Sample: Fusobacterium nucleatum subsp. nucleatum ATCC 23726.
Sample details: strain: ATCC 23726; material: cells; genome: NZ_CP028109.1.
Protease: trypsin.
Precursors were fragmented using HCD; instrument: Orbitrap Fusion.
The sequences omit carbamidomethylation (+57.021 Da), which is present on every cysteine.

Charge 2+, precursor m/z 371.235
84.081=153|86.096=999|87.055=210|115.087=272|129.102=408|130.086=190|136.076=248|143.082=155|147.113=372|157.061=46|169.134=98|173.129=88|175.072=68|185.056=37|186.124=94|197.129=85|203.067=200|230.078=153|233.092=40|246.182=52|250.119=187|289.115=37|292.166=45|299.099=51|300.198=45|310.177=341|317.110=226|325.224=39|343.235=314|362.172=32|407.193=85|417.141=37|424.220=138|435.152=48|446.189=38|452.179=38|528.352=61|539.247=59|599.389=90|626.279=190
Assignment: AAAGKPVK (very high, 99%)
Modifications: none; Formula: C33H60N10O9; Measured neutral mass: 740.455 Da; Cleavage: one end was not made by the enzyme; Stretches of unproven order: G4-K5
Annotation:
y1 147.11
y2 246.18
y3 343.24
y5 528.35
y6 599.39
y6(2+) 300.20
b2 143.08
y1-H2O 129.10
y1-NH3 130.09
y3-H2O 325.22
a2 115.09
a3 186.12
immonium K-NH3 84.08